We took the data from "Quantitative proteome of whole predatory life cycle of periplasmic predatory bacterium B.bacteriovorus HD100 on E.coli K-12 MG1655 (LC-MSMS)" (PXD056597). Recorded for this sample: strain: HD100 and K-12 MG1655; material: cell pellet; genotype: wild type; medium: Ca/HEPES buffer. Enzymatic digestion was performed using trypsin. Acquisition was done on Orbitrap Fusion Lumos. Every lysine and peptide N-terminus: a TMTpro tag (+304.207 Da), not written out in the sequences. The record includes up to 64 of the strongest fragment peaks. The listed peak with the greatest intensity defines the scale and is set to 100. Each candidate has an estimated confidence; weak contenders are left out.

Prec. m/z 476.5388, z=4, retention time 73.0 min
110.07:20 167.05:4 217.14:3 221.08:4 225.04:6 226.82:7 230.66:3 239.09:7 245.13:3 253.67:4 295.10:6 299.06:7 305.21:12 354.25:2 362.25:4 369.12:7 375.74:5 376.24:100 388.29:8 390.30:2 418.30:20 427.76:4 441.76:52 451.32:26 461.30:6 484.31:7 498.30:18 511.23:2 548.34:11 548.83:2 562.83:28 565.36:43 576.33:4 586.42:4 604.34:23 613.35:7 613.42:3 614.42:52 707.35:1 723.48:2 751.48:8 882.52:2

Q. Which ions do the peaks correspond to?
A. 451.32 y1, 565.36 y2, 418.30 b1, 614.42 b3, 751.48 b4, 376.24 b4²⁺, 882.52 b5, 441.76 b5²⁺, 498.30 b6²⁺, 562.83 b7²⁺, 613.35 b8²⁺, 548.34 y2-NH3, 604.34 b8-H2O²⁺, 390.30 a1, 586.42 a3, 723.48 a4, 217.14 internal MI-CO, 245.13 internal MI, 511.23 internal HMIE, 707.35 internal PVHMIE, 110.07 immonium H, 305.21 tag ion

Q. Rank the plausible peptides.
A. IPVHMIETINK
ID confidence: 99%

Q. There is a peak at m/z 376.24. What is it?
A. The peak at m/z 376.24 is the ion b4²⁺, which here means the first 4 residues (IPVH), charge 2+.